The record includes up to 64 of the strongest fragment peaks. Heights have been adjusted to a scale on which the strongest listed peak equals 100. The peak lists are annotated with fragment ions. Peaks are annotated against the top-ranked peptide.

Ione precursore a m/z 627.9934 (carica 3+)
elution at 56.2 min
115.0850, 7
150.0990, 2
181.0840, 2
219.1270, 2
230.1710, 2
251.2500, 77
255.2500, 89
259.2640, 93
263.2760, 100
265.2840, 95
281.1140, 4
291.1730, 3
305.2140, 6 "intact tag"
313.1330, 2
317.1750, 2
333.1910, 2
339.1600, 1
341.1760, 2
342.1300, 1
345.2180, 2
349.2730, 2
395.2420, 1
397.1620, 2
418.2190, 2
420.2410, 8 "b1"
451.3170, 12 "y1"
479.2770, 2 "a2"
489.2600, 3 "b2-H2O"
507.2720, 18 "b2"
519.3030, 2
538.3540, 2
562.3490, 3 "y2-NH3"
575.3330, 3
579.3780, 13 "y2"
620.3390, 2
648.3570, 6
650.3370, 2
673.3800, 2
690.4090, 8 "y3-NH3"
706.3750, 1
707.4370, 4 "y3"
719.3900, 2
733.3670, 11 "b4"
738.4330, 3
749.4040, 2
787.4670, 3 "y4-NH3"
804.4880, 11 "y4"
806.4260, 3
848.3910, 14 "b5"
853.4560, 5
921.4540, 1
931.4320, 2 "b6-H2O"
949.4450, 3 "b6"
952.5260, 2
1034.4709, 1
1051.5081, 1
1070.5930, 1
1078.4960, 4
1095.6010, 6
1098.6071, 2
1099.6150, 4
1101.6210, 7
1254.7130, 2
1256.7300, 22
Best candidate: [TMTpro]-DSPEDTEPQQK[TMTpro] 99%
Modifications: a TMTpro tag on the N-terminus and a TMTpro tag on K11
Chemical formula: C67[13C]14H130N16[15N]4O30
Monoisotopic mass: 1880.9613 Da
Precursor mass error: -1.5 ppm
Intensity explained: 17%
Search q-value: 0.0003
Protein: Zinc phosphodiesterase ELAC protein 2 (Elac2, A0A9J7GFK2)
Taxon: Cricetulus griseus
Residues the ladder does not order: P3-E4

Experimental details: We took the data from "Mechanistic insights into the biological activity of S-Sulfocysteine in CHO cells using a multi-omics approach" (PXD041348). This sample is of Cricetulus griseus origin. The sample: run type: fraction series; strain: CHO-K1 GS; material: cells; extract: tryptic peptides, high pH reversed-phase fraction; fraction: fraction 1. The protein sample was treated with trypsin for digestion. The mass spectrometer used for acquisition was timsTOF Pro.